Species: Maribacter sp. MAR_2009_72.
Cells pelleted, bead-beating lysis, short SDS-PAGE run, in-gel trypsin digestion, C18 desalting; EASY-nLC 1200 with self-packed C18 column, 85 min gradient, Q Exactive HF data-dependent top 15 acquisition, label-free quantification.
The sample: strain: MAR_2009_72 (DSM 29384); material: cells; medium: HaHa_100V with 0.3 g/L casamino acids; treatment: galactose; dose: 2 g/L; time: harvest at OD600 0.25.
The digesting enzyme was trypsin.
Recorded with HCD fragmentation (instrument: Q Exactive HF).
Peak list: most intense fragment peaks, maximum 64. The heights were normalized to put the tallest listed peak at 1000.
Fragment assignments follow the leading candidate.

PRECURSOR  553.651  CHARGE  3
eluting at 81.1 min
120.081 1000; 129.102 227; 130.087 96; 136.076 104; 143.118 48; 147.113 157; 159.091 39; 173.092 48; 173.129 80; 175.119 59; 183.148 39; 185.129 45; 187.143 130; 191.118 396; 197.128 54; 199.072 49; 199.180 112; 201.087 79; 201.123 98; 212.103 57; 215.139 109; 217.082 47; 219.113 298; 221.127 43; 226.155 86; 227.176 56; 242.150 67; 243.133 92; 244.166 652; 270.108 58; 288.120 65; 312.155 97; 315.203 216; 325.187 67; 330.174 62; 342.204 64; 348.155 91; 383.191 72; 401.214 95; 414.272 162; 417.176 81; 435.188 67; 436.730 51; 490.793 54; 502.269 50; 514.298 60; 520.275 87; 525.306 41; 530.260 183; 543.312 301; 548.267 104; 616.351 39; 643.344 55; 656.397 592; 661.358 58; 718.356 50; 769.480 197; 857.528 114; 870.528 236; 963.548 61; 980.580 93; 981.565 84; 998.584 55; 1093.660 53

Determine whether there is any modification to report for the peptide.
No, none to report.

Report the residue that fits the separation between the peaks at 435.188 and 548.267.
Subtraction gives 113.079, which matches the residue mass of leucine or isoleucine (L/I) (113.084).

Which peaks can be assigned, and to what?
120.081 imm F, 129.102 y_1-H2O+, 130.087 y_1-NH3+, 147.113 y_1+, 173.092 AE-CO internal, 173.129 SI-CO internal, 187.143 TL-CO internal, 191.118 a_2+, 197.128 TL-H2O internal, 199.072 ES-H2O internal, 199.180 IL-CO internal, 201.087 AE internal, 201.123 SI internal, 215.139 TL internal, 217.082 ES internal, 219.113 b_2+, 226.155 y_2-H2O+, 227.176 IL internal, 242.150 LQ internal, 243.133 IE internal, 244.166 y_2+, 270.108 AES-H2O internal, 288.120 AES internal, 315.203 y_3+, 342.204 IEV internal, 348.155 b_3+, 414.272 y_4+, 417.176 b_4-H2O+, 435.188 b_4+, 490.793 y_9-H2O++, 520.275 a_5+, 525.306 y_5-H2O+, 530.260 b_5-H2O+, 543.312 y_5+, 548.267 b_5+, 643.344 b_6-H2O+, 656.397 y_6+, 661.358 b_6+, 769.480 y_7+, 870.528 y_8+, 980.580 y_9-H2O+, 981.565 y_9-NH3+, 998.584 y_9+, 1093.660 y_10-H2O+

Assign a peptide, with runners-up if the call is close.
FAESILQTLIEVAPK
Chance of being right: 0.99
Runners-up: none